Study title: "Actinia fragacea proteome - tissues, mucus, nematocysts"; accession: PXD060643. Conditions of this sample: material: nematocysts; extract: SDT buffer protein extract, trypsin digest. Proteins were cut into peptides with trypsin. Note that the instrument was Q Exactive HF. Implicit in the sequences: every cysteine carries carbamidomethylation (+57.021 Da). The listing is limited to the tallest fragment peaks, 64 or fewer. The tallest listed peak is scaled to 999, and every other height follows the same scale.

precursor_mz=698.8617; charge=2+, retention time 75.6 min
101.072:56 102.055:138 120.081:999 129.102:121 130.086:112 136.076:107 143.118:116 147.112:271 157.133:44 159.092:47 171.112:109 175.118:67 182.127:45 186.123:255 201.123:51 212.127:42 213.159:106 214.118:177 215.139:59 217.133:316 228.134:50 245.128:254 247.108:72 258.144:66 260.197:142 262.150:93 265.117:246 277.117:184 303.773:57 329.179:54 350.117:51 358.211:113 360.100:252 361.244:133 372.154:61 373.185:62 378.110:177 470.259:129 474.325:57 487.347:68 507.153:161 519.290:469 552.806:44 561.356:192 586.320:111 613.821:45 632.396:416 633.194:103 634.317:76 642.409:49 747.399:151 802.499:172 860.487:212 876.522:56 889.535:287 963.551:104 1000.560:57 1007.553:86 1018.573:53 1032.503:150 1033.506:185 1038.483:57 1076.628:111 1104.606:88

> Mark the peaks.
y1 +K = 147.11; y4 +PFQ = 519.29; y5 +D = 634.32; y6 +L = 747.40; y7 +I = 860.49; y8 +F = 1007.55; y9 +P = 1104.61; y9(2+) = 552.81; y1-18 = 129.10; y1-17 = 130.09; y2-17 = 258.14; b3-18 = 372.15; a1 = 102.06; a2 = 265.12; internal-PFI = 358.21; internal-PFQ = 373.19; internal-PFILD = 586.32; imm. Q = 101.07; imm. F = 120.08; imm. Y = 136.08

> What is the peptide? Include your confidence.
EYPFILDPFQK
Estimated probability: 99%